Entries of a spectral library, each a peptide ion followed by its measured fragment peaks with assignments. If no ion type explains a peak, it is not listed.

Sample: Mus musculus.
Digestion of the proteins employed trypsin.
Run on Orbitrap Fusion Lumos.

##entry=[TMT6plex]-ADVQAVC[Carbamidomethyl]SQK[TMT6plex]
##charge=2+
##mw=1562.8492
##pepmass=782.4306
# Mass,RelativeIntensity,Ion
230.17,100.0,whole tag
260.11,1.8,VC[Carbamidomethyl] internal
273.21,13.0,a1
299.17,2.7,VQA internal
301.21,14.3,b1
376.28,29.1,y1
414.20,3.5,DVQA internal
416.23,92.4,b2
487.31,10.0,a3
504.33,10.4,y2
515.30,24.4,b3
591.37,15.4,y3
615.37,9.0,a4
643.36,36.3,b4
686.40,6.3,a5
714.40,38.7,b5
751.40,25.9,y4
785.47,3.9,a6
813.47,17.7,b6
850.46,14.1,y5
921.50,12.2,y6
945.50,3.3,a7
973.50,5.2,b7
1032.54,3.7,y7-NH3
1049.56,5.9,y7
1148.63,5.2,y8
END
Match confidence: near certain

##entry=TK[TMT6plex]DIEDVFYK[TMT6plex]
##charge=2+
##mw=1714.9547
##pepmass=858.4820
# Mass,RelativeIntensity,Ion
230.17,100.0,whole tag
376.28,39.0,y1
459.31,11.7,b2
539.34,34.2,y2
574.34,42.9,b3
686.41,22.7,y3
785.48,19.0,y4
816.47,14.9,b5
849.98,13.6,precursor-NH3++
900.50,7.7,y5
931.49,59.5,b6
1029.55,6.7,y6
1030.56,20.1,b7
1142.63,8.5,y7
1149.63,6.3,a8
1177.63,11.3,b8
1257.65,3.7,y8
END
Match confidence: near certain